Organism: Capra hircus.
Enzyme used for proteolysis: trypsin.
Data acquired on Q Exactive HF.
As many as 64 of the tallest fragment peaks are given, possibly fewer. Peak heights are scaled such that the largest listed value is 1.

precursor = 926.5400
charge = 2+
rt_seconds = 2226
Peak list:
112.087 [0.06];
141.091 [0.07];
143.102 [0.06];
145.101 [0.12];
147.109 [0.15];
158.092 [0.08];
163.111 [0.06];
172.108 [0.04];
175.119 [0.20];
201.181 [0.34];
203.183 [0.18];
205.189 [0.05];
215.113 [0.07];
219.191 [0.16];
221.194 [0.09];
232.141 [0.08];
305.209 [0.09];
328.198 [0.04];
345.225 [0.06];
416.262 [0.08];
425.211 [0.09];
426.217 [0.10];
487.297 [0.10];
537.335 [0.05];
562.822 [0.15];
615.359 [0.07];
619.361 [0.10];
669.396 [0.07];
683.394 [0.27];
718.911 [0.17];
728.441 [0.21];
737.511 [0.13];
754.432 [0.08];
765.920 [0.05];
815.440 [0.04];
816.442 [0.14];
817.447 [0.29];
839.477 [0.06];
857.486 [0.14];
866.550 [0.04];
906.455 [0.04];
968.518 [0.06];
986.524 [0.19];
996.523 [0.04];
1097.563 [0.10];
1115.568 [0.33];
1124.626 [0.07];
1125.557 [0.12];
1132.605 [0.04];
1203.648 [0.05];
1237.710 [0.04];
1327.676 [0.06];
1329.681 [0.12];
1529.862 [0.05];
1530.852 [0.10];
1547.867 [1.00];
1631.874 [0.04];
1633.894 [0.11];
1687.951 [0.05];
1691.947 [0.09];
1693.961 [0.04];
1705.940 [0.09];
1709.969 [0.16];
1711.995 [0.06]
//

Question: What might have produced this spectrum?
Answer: {"(+304.21)-K(+304.21)EEELQAALGR": "very high, 99%"}

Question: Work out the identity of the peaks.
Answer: 1115.568: y10 | 683.394: b6++ | 728.441: y7 | 175.119: y1 | 986.524: y9 | 718.911: b7++ | 857.486: y8 | 737.511: b1 | 487.297: y5 | 1097.563: y10-H2O | 619.361: b5++ | 416.262: y4 | 754.432: b8++ | 232.141: y2 | 158.092: y1-NH3 | 215.113: y2-NH3 | 615.359: y6 | 1124.626: b4 | 112.087: imm(R-NH3) | 345.225: y3 | 968.518: y9-H2O | 839.477: b10++ | 328.198: y3-NH3 | 866.550: b2 | 1237.710: b5

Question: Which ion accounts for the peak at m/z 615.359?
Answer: m/z 615.359 is assigned as y6, that is, the last 6 residues (QAALGR), charge 1+.